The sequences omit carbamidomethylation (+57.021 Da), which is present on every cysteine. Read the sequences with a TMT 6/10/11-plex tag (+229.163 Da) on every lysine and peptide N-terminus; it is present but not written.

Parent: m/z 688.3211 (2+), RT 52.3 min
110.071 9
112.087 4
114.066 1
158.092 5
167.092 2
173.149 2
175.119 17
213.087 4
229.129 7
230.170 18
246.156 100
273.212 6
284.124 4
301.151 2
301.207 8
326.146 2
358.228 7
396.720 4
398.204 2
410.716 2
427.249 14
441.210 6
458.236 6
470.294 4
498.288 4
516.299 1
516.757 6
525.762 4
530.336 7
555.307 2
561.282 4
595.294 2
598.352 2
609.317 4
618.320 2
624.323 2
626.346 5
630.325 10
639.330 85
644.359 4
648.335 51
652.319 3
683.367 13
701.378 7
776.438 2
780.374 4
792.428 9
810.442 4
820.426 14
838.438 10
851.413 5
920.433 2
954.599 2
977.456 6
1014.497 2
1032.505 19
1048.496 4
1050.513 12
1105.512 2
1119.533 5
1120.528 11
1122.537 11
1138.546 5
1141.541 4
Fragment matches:
175.119: y1
246.156: y2
458.236: y4
595.294: y5
652.319: y6
780.374: y8
851.413: y9
301.207: b1
358.228: b2
158.092: y1-NH3
229.129: y2-NH3
441.210: y4-NH3
920.433: y10-H3PO4
977.456: y11-H3PO4
427.249: b3-H3PO4
498.288: b4-H3PO4
555.307: b5-H3PO4
626.346: b6-H3PO4
683.367: b7-H3PO4
820.426: b8-H3PO4
410.716: b8-H3PO4^2
1032.505: b10-H3PO4
516.757: b10-H3PO4^2
273.212: a1
639.330: parent-H3PO4^2
213.087: internal-PD
284.124: internal-PDA
110.071: imm(H)
112.087: imm(R-NH3)
230.170: cleaved tag
Top candidate: AGS[+79.9663]AGAGHPDAR
Estimated confidence: 0.99
Calculated mass: 1374.6244 Da | Bond coverage: 9 of 11 | Protein: C2 domain-containing protein (CHLRE_06g254850v5, A0A2K3DM86) | Precursor neutral mass: 1374.628 Da | Order taken from the database: G5-A6, P9-D10

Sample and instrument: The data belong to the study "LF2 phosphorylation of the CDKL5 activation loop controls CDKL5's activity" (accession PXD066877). Origin (species): Chlamydomonas reinhardtii. Conditions of this sample: method: TMT 6-plex, Q Exactive Plus. The sample was digested using trypsin. The experiment used HCD for fragmentation.